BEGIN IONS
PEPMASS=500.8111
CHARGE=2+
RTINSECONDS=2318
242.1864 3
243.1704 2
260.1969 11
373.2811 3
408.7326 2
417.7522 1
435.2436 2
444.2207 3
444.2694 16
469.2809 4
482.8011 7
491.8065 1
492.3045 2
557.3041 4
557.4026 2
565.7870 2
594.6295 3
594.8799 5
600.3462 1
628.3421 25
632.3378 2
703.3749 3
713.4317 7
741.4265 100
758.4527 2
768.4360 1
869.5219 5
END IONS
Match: GRTELAIKL
ID confidence: 0.99
Calculated mass: 999.6077 Da | Explained intensity: 76% | Bonds covered: 5 of 8 | Protein: Vacuolar protein sorting-associated protein 16 homolog (VPS16, Q9H269) | Taxon: Homo sapiens | Neutral mass: 999.608 Da
Fragment assignments:
242.1864 y2-H2O
243.1704 y2-NH3
260.1969 y2
373.2811 y3
444.2207 b4
491.8065 precursor-H2O++
557.3041 b5
557.4026 y5
600.3462 a6
628.3421 b6
713.4317 a7
741.4265 b7
869.5219 b8

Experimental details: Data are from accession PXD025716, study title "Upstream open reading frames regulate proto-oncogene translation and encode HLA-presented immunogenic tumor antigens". The biological material was derived from Homo sapiens. Sample conditions: material: CD34-enriched hematopoietic progenitor cells from mobilized blood; clinical group: benign (no hematological malignancy); extract: HLA class I peptides (W6/32 immunoaffinity); method: nano-LC-MS/MS, Orbitrap Fusion Lumos, CID, positive. Peptides analyzed as is, no protease digest. Fragmentation type: CID.